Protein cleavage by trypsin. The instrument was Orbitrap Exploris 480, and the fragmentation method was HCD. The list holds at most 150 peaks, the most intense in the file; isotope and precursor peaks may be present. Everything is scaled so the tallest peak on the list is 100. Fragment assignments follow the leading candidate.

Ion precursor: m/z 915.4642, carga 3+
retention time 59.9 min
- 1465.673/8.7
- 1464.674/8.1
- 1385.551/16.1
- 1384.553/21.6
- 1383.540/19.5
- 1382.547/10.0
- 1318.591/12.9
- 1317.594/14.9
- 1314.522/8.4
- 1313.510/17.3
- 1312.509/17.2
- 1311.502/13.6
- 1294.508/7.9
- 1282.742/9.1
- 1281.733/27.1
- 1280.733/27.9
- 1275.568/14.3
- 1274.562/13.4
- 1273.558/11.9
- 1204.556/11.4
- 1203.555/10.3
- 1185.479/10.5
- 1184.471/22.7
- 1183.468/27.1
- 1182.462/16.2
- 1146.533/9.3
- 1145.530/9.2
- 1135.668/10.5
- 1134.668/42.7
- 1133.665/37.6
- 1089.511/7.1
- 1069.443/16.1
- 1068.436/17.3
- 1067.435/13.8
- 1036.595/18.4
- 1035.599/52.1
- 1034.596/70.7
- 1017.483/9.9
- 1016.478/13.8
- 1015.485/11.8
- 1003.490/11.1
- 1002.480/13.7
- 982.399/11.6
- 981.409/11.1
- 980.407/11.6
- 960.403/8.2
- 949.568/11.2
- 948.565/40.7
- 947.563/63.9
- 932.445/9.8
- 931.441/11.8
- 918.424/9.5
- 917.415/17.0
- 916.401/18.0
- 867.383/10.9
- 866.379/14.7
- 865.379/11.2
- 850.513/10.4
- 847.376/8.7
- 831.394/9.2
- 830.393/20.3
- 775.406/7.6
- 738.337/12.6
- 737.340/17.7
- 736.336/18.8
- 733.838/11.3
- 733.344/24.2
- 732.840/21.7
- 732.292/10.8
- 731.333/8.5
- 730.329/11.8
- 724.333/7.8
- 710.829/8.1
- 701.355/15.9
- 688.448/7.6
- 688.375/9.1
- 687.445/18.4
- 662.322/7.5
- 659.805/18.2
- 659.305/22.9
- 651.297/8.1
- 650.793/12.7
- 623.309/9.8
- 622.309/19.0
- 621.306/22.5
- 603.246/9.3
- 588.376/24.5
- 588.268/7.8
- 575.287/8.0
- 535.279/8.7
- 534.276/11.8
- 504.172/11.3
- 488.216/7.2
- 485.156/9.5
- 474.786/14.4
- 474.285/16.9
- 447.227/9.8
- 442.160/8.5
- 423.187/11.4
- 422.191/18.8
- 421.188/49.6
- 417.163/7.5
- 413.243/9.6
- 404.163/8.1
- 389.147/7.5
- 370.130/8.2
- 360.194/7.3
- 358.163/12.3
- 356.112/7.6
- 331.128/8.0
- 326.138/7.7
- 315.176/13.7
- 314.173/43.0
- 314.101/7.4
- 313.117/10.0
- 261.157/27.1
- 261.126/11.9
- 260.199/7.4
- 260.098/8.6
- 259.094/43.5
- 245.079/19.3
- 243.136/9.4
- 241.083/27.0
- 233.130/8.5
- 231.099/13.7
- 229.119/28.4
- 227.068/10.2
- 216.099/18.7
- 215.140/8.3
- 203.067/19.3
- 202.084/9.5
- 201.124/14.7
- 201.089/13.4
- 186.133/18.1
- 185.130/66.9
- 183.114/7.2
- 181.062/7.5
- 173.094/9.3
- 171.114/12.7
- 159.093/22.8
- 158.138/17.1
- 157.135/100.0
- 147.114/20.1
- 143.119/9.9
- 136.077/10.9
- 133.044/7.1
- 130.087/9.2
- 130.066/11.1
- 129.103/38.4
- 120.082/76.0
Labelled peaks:
120.082,imm. F
129.103,y1-H2O
130.087,y1-NH3
136.077,imm. Y
147.114,y1
173.094,b3²⁺
260.199,y2
313.117,internal ESN-H2O
331.128,internal ESN
360.194,internal PYV
447.227,internal VSPY
474.285,y8²⁺
474.786,y8²⁺+i
575.287,internal PYVSQ
588.268,b5
588.376,y5
650.793,b12-NH3²⁺
651.297,b12-NH3²⁺+i
659.305,b12²⁺
659.805,b12²⁺+i
687.445,y6
688.375,internal PYVSQI
688.448,y6+i
701.355,b6
724.333,b13-NH3²⁺
732.840,b13²⁺
733.344,b13²⁺+i
830.393,b7
831.394,b7+i
850.513,y7
931.441,b8
932.445,b8+i
947.563,y8
948.565,y8+i
949.568,y8+2i
1002.480,b9
1003.490,b9+i
1034.596,y9
1035.599,y9+i
1036.595,y9+2i
1089.511,b10
1133.665,y10
1134.668,y10+i
1135.668,y10+2i
1203.555,b11
1204.556,b11+i
1280.733,y11
1281.733,y11+i
1282.742,y11+2i
1317.594,b12
1318.591,b12+i
1464.674,b13
1465.673,b13+i
Suggested sequence: KESNEIETASNNFFVSPYVSQILK 0.99
Formula: C123H190N30O41
Explained intensity: 40%
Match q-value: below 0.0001
Precursor neutral mass: 2743.371 Da
Stretches of unproven order: K1-S3, N4-E5, S20-I22